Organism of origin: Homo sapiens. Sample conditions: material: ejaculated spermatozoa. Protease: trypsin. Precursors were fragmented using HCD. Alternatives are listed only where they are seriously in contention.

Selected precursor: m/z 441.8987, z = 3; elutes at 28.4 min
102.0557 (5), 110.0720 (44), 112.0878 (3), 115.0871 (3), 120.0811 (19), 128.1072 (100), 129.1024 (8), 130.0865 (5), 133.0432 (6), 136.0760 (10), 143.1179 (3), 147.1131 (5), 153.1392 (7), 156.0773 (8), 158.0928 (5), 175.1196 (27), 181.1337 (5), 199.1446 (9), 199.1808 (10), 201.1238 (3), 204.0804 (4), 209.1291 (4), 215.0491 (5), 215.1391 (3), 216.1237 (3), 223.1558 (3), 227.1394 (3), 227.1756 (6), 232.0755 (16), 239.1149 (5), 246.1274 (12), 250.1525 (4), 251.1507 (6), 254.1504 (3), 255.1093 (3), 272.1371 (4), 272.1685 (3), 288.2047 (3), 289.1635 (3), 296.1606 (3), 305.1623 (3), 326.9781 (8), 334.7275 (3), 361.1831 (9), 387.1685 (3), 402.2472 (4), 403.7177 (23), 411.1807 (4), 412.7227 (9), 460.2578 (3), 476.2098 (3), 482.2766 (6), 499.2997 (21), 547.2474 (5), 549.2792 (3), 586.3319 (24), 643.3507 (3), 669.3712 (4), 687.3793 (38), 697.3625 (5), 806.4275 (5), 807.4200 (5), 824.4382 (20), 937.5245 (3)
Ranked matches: {"(ac)-LAC(cam)IHTSPLNR": 0.99}
PTMs: acetylation on the N-terminus and carbamidomethylation on C3
Chemical formula: C56H94N18O17S
Theoretical neutral mass: 1322.6765 Da
Precursor mass error: -1.7 ppm
Intensity explained: 71%
Protein match: Sperm acrosome membrane-associated protein 1 (SPACA1, Q9HBV2)
Precursor neutral mass: 1322.674 Da
Stretches of unproven order: L1-A2
Marked peaks:
128.1072  a1
110.0720  immonium H
687.3793  y6
175.1196  y1
586.3319  y5
403.7177  y7-H2O^2+
499.2997  y4
824.4382  y7
232.0755  internal AC(cam)
412.7227  y7^2+
199.1446  a2
251.1507  internal IH
482.2766  y4-NH3
133.0432  immonium C(cam)
806.4275  y7-H2O
239.1149  internal HT
158.0928  y1-NH3
807.4200  y7-NH3
411.1807  internal C(cam)IH
272.1371  y2-NH3
209.1291  b2-H2O
402.2472  y3
669.3712  y6-H2O
204.0804  internal AC(cam)-CO
250.1525  y4^2+
460.2578  y8-H2O^2+
223.1558  internal IH-CO
387.1685  b3
937.5245  y8
227.1394  b2
289.1635  y2
549.2792  y9^2+
112.0878  immonium R-NH3